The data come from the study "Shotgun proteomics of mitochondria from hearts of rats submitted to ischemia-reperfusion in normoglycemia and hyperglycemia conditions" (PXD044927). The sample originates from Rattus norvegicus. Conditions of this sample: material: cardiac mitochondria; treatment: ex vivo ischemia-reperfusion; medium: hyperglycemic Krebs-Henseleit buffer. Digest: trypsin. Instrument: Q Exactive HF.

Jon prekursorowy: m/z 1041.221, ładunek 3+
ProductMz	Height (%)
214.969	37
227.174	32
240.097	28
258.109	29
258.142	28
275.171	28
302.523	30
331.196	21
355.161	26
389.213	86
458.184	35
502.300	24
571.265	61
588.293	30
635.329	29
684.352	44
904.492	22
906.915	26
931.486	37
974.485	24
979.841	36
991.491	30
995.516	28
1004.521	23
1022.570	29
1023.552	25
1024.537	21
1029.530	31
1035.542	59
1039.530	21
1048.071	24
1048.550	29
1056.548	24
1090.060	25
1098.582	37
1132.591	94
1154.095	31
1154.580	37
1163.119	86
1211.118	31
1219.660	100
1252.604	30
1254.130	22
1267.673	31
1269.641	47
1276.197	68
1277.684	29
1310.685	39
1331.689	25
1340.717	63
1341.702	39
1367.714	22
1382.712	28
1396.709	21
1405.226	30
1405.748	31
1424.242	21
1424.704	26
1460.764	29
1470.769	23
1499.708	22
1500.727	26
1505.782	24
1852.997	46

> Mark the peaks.
y2 +QK at 275.171; y3 +N at 389.213; y4 +I at 502.300; y10 at 1132.591; y11 +H at 1269.641; y11++ at 635.329; y12 +L at 1382.712; y18++ at 1048.071; y19++ +T at 1098.582; y20++ +E at 1163.119; y21++ +I at 1219.660; y22++ +L at 1276.197; y23++ +E at 1340.717; y25+++ +EQ at 979.841; b5 at 571.265; b6 +L at 684.352; b16 at 1852.997; b17++ +H at 995.516; b22++ at 1254.130; b23++ +L at 1310.685; b25++ +IN at 1424.242; y2-NH3 at 258.142; y11-NH3 at 1252.604; y19-NH3++ at 1090.060; y20-H2O++ at 1154.095; y20-NH3++ at 1154.580; y21-NH3++ at 1211.118; y22-NH3++ at 1267.673; y23-H2O++ at 1331.689; y25-NH3++ at 1460.764; precursor-NH3+++ at 1035.542; internal-LI at 227.174; internal-EQ-H2O at 240.097; internal-EQ at 258.109; internal-AEQE at 458.184

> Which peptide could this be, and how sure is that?
LAEQELIETSERVQLLHSQNTSLINQK
Estimated confidence: confident
Next best: n/a